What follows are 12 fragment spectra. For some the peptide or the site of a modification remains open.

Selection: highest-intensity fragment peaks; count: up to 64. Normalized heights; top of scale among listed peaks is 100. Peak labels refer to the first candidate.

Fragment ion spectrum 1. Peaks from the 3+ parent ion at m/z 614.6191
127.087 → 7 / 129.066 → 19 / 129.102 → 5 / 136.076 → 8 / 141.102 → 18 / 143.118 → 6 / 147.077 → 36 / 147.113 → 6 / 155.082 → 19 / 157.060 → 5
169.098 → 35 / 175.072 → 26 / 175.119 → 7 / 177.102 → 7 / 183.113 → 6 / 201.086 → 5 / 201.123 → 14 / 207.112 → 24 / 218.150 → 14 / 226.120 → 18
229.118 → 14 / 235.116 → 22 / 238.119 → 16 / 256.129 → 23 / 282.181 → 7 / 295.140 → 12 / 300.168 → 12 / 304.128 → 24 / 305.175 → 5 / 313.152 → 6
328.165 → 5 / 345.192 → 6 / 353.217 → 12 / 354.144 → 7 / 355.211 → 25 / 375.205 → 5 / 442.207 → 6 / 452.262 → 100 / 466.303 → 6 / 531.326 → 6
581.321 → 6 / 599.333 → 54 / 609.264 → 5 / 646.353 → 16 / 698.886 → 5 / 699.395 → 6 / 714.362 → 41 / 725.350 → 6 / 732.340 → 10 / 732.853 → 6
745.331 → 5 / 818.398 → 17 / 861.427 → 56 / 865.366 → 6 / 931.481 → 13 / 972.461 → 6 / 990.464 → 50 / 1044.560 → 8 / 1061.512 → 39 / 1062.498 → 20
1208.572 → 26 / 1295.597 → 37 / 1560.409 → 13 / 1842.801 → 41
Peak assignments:
- 147.11: y1+
- 218.15: y2+
- 355.21: y3+
- 452.26: y4+
- 599.33: y5+
- 300.17: y5++
- 714.36: y6+
- 861.43: y7+
- 990.46: y8+
- 1061.51: y9+
- 1208.57: y10+
- 1295.60: y11+
- 732.34: y13++
- 175.07: b2+
- 129.10: y1-H2O+
- 201.12: y2-NH3+
- 972.46: y8-H2O+
- 157.06: b2-H2O+
- 304.13: b3-H2O+
- 147.08: a2+
- 127.09: int. GP-CO
- 141.10: int. PA-CO
- 155.08: int. GP
- 169.10: int. PA
- 201.09: int. AE
- 226.12: int. GPA
- 238.12: int. PAS-H2O
- 256.13: int. PAS
- 313.15: int. GPAS
Likeliest peptide: SSFGPASFAEFDFPHAK, very high
Explained intensity: 67% | Backbone bonds with an ion: 13 of 16 | Measured neutral mass: 1840.835 Da

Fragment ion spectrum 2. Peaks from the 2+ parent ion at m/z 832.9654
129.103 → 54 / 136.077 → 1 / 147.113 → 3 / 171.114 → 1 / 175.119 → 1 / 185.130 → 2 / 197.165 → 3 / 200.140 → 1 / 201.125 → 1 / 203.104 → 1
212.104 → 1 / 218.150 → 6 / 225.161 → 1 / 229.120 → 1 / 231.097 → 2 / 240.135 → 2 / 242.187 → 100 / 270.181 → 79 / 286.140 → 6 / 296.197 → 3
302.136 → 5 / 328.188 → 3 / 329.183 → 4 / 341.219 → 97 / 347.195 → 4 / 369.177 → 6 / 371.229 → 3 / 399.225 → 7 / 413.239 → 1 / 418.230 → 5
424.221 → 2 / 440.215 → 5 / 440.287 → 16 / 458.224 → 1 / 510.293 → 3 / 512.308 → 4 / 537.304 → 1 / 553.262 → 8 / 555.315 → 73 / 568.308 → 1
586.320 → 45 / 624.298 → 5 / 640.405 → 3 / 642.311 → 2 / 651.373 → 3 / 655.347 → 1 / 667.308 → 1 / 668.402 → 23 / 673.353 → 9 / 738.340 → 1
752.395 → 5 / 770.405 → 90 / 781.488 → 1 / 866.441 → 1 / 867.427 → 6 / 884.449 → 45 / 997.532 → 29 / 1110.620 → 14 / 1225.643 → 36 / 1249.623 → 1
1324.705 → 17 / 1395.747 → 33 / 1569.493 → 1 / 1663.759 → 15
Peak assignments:
- 147.11: y1+
- 218.15: y2+
- 347.20: y3+
- 418.23: y4+
- 586.32: y6+
- 673.35: y7+
- 770.41: y8+
- 884.45: y9+
- 997.53: y10+
- 1110.62: y11+
- 1225.64: y12+
- 1324.71: y13+
- 1395.75: y14+
- 270.18: b2+
- 341.22: b3+
- 440.29: b4+
- 555.32: b5+
- 668.40: b6+
- 781.49: b7+
- 200.14: y2-H2O+
- 201.13: y2-NH3+
- 329.18: y3-H2O+
- 568.31: y6-H2O+
- 655.35: y7-H2O+
- 752.40: y8-H2O+
- 866.44: y9-H2O+
- 867.43: y9-NH3+
- 537.30: b5-H2O+
- 129.10: a1+
- 242.19: a2+
- 640.41: a6+
- 171.11: int. AV
- 185.13: int. LA
- 212.10: int. NP
- 229.12: int. DL
- 240.14: int. PAA
- 286.14: int. AVD
- 328.19: int. VDL
- 369.18: int. PAAE
- 399.23: int. LAVD
- 424.22: int. PSPAA
- 440.22: int. PAAEA
- 553.26: int. PSPAAE
Likeliest peptide: [Carbamidomethyl]-VLAVDLLNPSPAAEAK, moderate
Measured neutral mass: 1663.916 Da

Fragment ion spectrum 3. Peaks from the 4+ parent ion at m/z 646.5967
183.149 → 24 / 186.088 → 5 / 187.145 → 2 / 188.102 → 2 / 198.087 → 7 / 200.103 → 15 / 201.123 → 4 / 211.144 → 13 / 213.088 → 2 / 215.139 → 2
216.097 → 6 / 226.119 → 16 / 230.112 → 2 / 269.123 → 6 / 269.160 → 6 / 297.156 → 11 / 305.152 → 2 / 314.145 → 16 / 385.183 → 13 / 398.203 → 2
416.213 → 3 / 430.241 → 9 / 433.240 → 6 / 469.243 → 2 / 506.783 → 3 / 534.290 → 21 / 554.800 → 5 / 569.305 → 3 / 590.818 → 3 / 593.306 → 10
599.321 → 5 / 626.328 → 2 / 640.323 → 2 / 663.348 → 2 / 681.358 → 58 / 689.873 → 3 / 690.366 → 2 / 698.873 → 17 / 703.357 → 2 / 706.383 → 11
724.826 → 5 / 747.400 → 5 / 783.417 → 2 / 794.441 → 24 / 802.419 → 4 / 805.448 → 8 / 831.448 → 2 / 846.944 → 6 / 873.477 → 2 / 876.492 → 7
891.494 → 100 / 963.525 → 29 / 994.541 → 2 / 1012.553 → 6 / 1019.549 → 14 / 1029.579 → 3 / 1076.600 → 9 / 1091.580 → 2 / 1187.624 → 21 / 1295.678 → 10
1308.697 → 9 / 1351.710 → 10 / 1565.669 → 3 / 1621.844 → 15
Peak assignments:
- 433.24: y4+
- 534.29: y5+
- 681.36: y6+
- 794.44: y7+
- 891.49: y8+
- 1019.55: y10+
- 200.10: b2+
- 314.15: b3+
- 385.18: b4+
- 831.45: b8+
- 1029.58: b10+
- 1295.68: b12+
- 698.87: b13++
- 747.40: b14++
- 1621.84: b16+
- 846.94: b17++
- 416.21: y4-NH3+
- 663.35: y6-H2O+
- 873.48: y8-H2O+
- 1091.58: y21-NH3++
- 1012.55: b10-NH3+
- 506.78: b10-NH3++
- 802.42: b16-H2O++
- 183.15: int. PI-CO
- 186.09: int. AN
- 211.14: int. PI
- 226.12: int. PAG
- 230.11: int. TQ
- 297.16: int. PAGA
Likeliest peptide: [Carbamidomethyl]-AANAPIVHVVHETPAGAPLFTQGTK, moderate
Measured neutral mass: 2582.358 Da

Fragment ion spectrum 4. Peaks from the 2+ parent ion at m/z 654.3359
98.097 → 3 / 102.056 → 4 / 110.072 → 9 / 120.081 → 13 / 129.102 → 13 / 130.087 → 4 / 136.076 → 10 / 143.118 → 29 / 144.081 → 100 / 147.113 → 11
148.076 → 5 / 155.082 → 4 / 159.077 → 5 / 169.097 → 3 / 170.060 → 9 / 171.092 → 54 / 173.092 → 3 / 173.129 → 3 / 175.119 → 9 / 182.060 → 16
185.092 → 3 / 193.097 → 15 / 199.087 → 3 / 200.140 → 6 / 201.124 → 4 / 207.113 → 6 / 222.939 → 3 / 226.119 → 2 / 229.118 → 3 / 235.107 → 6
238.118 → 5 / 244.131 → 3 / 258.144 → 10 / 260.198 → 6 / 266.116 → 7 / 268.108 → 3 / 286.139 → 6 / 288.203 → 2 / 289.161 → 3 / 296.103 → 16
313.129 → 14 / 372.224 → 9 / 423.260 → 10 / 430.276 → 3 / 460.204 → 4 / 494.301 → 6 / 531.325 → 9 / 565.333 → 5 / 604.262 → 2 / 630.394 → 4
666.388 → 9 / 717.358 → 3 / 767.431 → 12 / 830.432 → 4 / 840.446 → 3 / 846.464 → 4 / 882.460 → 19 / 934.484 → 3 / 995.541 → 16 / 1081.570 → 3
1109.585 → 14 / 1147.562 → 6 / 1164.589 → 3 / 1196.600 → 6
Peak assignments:
- 175.12: y1+
- 289.16: y2+
- 604.26: y5+
- 717.36: y6+
- 830.43: y7+
- 235.11: b2+
- 207.11: a2+
- 102.06: imm(E)
- 120.08: imm(F)
Likeliest peptide: SFEILLAEDNR selected as M+1, low
Measured neutral mass: 1306.657 Da (M+1 peak)

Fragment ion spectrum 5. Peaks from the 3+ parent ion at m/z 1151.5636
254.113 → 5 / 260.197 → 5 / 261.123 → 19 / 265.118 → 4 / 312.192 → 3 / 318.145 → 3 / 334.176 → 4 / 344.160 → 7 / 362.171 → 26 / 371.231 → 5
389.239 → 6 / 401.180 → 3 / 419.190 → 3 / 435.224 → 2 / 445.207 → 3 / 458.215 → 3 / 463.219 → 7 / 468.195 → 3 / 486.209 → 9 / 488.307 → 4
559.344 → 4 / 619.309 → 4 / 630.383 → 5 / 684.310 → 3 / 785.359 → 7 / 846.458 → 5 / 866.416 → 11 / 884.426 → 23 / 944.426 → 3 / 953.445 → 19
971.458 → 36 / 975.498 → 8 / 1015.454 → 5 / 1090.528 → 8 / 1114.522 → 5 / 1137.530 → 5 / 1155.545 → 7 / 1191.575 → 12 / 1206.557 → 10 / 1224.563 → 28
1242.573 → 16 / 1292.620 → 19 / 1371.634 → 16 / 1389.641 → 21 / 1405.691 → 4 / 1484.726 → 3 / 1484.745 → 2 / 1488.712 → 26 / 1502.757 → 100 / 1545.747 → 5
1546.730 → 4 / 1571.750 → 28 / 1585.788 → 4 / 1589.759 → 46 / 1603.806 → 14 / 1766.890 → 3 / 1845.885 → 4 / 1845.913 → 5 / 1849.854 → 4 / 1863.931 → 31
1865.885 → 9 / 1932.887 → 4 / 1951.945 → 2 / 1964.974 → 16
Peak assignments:
- 260.20: y2+
- 389.24: y3+
- 488.31: y4+
- 559.34: y5+
- 630.38: y6+
- 846.46: y8+
- 975.50: y9+
- 1090.53: y10+
- 1191.58: y11+
- 1292.62: y12+
- 1502.76: y14+
- 1603.81: y15+
- 1863.93: y17+
- 1964.97: y18+
- 486.21: b4+
- 684.31: b6+
- 785.36: b7+
- 884.43: b8+
- 971.46: b9+
- 1155.55: b11+
- 1242.57: b12+
- 1389.64: b13+
- 1488.71: b14+
- 1589.76: b15+
- 371.23: y3-H2O+
- 1484.75: y14-H2O+
- 1585.79: y15-H2O+
- 1845.91: y17-H2O+
- 468.20: b4-H2O+
- 866.42: b8-H2O+
- 953.45: b9-H2O+
- 1137.53: b11-H2O+
- 1224.56: b12-H2O+
- 1371.63: b13-H2O+
- 1571.75: b15-H2O+
- 458.22: a4+
- 261.12: int. PY
- 265.12: int. YT
- 312.19: int. TPL
- 334.18: int. SFV
- 344.16: int. TPY-H2O
- 362.17: int. TPY
- 419.19: int. PSSF
- 435.22: int. SFVT
- 463.22: int. TPYT
- 619.31: int. PSSFVT
Likeliest peptide: [Carbamidomethyl]-GFSHPTTVSPSSFVTPYTPLTTDESEAAVEIK, low; else GFSH[Carbamidomethyl]PTTVSPSSFVTPYTPLTTDESEAAVEIK, very low
These differ only in where the modification sits.
Measured neutral mass: 3451.669 Da

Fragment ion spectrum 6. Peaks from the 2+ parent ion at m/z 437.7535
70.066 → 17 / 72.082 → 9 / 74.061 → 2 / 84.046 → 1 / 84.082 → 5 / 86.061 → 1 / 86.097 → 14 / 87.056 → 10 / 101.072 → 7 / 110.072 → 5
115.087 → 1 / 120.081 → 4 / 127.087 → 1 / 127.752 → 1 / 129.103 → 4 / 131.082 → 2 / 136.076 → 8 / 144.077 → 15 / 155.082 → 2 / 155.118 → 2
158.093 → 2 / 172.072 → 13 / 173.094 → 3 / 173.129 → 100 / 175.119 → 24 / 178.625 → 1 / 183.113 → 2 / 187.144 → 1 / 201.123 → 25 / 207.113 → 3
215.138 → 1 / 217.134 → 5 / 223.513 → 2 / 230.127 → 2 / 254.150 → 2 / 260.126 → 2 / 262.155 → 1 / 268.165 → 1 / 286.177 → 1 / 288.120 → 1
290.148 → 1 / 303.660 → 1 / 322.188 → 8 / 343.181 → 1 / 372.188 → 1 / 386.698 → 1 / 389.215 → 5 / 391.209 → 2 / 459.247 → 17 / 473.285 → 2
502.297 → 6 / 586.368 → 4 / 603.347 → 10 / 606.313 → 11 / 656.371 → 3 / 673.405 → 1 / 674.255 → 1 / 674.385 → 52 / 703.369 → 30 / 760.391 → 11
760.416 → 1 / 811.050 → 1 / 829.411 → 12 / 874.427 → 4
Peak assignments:
- 175.12: y1+
- 290.15: y2+
- 389.22: y3+
- 502.30: y4+
- 603.35: y5+
- 674.39: y6+
- 201.12: b2+
- 158.09: y1-NH3+
- 372.19: y3-NH3+
- 656.37: y6-H2O+
- 183.11: b2-H2O+
- 254.15: b3-H2O+
- 74.06: a1+
- 173.13: a2+
- 155.08: int. AT-H2O
- 173.09: int. AT
- 187.14: int. TL-CO
- 215.14: int. TL
- 268.17: int. ATL-H2O
- 286.18: int. ATL
- 72.08: imm(V)
- 86.10: imm(L/I)
Likeliest peptide: TVATLVDR, very high
Explained intensity: 54% | Backbone bonds with an ion: 6 of 7 | Measured neutral mass: 873.492 Da

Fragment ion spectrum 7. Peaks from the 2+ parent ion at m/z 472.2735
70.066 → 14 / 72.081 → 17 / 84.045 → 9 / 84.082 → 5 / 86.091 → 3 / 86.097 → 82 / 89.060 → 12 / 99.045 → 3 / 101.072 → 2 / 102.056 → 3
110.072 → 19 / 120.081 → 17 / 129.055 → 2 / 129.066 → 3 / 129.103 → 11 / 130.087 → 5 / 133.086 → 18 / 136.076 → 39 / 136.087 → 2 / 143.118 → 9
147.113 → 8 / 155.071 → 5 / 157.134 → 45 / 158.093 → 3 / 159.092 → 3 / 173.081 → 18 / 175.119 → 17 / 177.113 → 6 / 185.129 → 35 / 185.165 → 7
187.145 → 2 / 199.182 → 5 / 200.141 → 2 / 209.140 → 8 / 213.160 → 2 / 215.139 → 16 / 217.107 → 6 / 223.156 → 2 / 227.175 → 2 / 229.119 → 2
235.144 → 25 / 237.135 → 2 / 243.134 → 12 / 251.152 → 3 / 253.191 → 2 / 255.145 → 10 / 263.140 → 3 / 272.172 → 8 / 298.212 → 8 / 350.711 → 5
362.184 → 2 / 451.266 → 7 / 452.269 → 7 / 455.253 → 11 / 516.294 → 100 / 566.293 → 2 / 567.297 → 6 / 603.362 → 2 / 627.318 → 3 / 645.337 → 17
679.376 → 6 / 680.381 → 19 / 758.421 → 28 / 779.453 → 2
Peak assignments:
- 175.12: y1+
- 272.17: y2+
- 516.29: y4+
- 645.34: y5+
- 758.42: y6+
- 185.13: b2+
- 298.21: b3+
- 158.09: y1-NH3+
- 255.15: y2-NH3+
- 157.13: a2+
- 199.18: int. LL-CO
- 215.14: int. LE-CO
- 227.18: int. LL
- 243.13: int. LE
- 70.07: imm(P)
- 84.05: imm(E-H2O)
- 86.10: imm(L/I)
- 102.06: imm(E)
- 120.08: imm(F)
Likeliest peptide: ALLEPFPR selected as M+1, high
Explained intensity: 57% | Backbone bonds with an ion: 5 of 7 | Measured neutral mass: 942.532 Da (M+1 peak)

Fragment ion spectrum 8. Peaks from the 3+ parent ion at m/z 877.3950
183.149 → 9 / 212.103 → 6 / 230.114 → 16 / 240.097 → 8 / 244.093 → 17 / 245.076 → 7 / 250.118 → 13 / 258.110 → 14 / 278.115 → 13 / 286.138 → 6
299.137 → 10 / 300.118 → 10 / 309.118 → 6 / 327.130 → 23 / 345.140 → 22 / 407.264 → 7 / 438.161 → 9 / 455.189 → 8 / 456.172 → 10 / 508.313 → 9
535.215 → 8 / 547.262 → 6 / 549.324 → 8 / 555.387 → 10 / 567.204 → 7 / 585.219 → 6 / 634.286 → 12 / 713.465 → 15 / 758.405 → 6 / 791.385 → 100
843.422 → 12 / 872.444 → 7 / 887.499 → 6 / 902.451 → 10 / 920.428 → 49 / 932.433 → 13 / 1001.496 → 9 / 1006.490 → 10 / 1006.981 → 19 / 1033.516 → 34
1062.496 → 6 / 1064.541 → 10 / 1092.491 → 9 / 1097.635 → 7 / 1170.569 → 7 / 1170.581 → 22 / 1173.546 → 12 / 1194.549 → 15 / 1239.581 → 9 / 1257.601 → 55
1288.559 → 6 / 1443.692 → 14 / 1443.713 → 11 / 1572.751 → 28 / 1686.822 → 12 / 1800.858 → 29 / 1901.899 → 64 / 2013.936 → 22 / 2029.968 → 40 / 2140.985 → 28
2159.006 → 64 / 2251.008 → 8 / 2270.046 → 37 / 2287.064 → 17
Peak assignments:
- 407.26: y3+
- 508.31: y4+
- 758.41: y6+
- 872.44: y7+
- 1001.50: y8+
- 1173.55: y10+
- 1288.56: y11+
- 278.12: b2+
- 535.22: b4+
- 634.29: b5+
- 250.12: a2+
Likeliest peptide: NYEQVYTSIDEDGDENSYTFLK, high
Explained intensity: 9% | Backbone bonds with an ion: 10 of 21 | Measured neutral mass: 2629.163 Da

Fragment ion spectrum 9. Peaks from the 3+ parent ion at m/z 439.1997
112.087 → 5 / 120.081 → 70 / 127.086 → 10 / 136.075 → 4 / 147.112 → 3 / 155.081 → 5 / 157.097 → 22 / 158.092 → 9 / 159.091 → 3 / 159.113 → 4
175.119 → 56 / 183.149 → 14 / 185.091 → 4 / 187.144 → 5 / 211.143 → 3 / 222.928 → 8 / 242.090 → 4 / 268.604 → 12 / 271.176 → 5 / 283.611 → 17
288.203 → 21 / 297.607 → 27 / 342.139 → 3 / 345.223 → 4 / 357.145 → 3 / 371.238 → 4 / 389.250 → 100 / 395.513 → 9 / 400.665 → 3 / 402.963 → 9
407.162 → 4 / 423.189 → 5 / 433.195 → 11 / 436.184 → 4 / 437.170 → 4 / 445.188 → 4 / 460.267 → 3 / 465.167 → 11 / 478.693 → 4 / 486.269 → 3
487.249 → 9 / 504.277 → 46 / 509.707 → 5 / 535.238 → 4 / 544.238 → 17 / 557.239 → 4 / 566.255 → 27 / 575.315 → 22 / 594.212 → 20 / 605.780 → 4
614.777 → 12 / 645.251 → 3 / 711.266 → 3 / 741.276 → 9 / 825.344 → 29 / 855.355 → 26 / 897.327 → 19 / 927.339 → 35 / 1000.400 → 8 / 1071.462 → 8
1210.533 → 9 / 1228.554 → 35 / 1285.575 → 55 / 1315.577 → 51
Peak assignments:
- 175.12: y1+
- 288.20: y2+
- 389.25: y3+
- 504.28: y4+
- 575.32: y5+
- 445.19: y7++
- 509.71: y8++
- 566.26: y9++
- 1228.55: y10+
- 614.78: y10++
- 185.09: b2+
- 594.21: b5+
- 741.28: b6+
- 927.34: b8+
- 158.09: y1-NH3+
- 271.18: y2-NH3+
- 371.24: y3-H2O+
- 486.27: y4-H2O+
- 487.25: y4-NH3+
- 436.18: y7-H2O++
- 1000.40: y8-H2O+
- 1210.53: y10-H2O+
- 605.78: y10-H2O++
- 157.10: a2+
- 433.20: precursor-H2O+++
- 1315.58: precursor+
- 183.15: int. PL-CO
- 211.14: int. PL
- 112.09: imm(R-NH3)
- 120.08: imm(F)
Likeliest peptide: SPLEEFADTLR with a calcium ion in place of two protons (+37.947 Da) (unlocalised), high
Measured neutral mass: 1314.577 Da

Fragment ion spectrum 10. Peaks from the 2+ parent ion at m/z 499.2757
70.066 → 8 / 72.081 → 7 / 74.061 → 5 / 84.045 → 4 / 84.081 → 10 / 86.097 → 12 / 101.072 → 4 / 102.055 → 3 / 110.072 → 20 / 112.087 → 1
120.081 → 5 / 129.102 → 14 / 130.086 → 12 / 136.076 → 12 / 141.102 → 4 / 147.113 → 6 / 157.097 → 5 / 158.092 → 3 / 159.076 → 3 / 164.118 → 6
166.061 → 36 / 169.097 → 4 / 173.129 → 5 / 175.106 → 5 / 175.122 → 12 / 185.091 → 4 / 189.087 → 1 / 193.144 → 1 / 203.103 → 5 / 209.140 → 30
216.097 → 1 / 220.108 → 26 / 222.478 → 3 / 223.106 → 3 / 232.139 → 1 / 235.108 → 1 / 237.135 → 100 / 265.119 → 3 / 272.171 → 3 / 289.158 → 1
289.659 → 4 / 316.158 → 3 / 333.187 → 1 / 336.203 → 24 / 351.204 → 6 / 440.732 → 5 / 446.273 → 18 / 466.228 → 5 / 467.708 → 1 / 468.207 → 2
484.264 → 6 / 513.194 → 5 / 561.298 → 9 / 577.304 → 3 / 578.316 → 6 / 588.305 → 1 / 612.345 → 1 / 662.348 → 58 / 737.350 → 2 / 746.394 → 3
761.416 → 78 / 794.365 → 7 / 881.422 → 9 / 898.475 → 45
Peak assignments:
- 175.12: y1+
- 232.14: y2+
- 333.19: y3+
- 446.27: y4+
- 561.30: y5+
- 662.35: y6+
- 761.42: y7+
- 898.48: y8+
- 237.14: b2+
- 336.20: b3+
- 158.09: y1-NH3+
- 316.16: y3-NH3+
- 440.73: y8-H2O++
- 209.14: a2+
- 159.08: int. TG
- 72.08: imm(V)
- 74.06: imm(T)
- 86.10: imm(L/I)
- 110.07: imm(H)
- 112.09: imm(R-NH3)
Likeliest peptide: VHVTDLTGR, very high
Explained intensity: 63% | Backbone bonds with an ion: 8 of 8 | Measured neutral mass: 996.537 Da

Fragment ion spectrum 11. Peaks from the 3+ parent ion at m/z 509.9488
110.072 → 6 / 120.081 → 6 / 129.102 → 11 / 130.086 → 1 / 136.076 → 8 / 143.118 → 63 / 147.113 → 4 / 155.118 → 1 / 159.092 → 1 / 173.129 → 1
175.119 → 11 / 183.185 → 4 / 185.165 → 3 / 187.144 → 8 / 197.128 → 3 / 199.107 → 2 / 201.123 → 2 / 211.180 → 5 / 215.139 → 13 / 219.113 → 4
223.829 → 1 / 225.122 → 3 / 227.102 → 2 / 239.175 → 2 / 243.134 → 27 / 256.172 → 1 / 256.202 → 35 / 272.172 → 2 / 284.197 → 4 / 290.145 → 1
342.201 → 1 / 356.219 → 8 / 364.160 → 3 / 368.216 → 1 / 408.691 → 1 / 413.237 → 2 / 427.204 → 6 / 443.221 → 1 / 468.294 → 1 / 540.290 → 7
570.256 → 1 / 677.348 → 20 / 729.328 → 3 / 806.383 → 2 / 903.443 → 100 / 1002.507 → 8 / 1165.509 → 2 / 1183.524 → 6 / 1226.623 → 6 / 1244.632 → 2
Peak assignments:
- 175.12: y1+
- 290.15: y2+
- 427.20: y3+
- 540.29: y4+
- 677.35: y5+
- 806.38: y6+
- 903.44: y7+
- 1002.51: y8+
- 1244.63: y10+
- 284.20: b2+
- 413.24: b3+
- 443.22: y7-H2O++
- 1226.62: y10-H2O+
- 143.12: a1+
- 256.20: a2+
- 197.13: int. VP
- 199.11: int. PE-CO
- 215.14: int. LE-CO
- 225.12: int. LE-H2O
- 227.10: int. PE
- 243.13: int. LE
- 342.20: int. ELV
- 356.22: int. LEL
- 364.16: int. PEH
- 729.33: int. PEHIHD
- 110.07: imm(H)
Likeliest peptide: [Carbamidomethyl]-LLELVPEHIHDR, moderate
Measured neutral mass: 1526.825 Da

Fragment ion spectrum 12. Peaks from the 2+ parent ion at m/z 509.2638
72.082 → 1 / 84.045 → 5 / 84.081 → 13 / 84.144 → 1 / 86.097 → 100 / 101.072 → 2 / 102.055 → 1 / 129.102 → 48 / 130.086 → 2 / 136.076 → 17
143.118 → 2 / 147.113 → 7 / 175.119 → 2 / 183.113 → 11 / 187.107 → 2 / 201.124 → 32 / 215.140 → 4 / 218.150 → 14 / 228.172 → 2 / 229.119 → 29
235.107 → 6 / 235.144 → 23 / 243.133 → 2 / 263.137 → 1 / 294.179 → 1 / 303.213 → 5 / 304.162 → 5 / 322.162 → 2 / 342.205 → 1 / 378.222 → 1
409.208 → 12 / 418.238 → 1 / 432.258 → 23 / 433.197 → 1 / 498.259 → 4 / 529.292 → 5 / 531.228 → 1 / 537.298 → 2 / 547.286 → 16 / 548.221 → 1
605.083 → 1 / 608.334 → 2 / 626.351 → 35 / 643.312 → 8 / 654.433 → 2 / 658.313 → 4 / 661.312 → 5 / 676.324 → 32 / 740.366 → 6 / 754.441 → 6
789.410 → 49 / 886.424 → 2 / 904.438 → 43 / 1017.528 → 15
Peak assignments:
- 147.11: y1+
- 303.21: y2+
- 432.26: y3+
- 547.29: y4+
- 676.32: y5+
- 789.41: y6+
- 904.44: y7+
- 229.12: b2+
- 342.21: b3+
- 129.10: y1-H2O+
- 130.09: y1-NH3+
- 658.31: y5-H2O+
- 886.42: y7-H2O+
- 201.12: a2+
- 1017.53: precursor+
- 215.14: int. IE-CO
- 243.13: int. IE
- 84.05: imm(E-H2O)
- 84.08: imm(K-NH3)
- 86.10: imm(L/I)
- 102.06: imm(E)
Likeliest peptide: IDIEDERK, very high
Explained intensity: 70% | Backbone bonds with an ion: 7 of 7 | Measured neutral mass: 1016.513 Da

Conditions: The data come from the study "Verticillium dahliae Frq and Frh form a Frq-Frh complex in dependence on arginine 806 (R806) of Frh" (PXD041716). Species of origin: Verticillium dahliae JR2. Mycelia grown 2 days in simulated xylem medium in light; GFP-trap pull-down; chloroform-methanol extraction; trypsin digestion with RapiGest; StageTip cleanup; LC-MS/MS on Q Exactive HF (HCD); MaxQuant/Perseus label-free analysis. Peptides were produced with trypsin as the protease. The data come from Q Exactive HF. Fragment peaks have been charge-reduced to 1+ wherever their charge could be determined.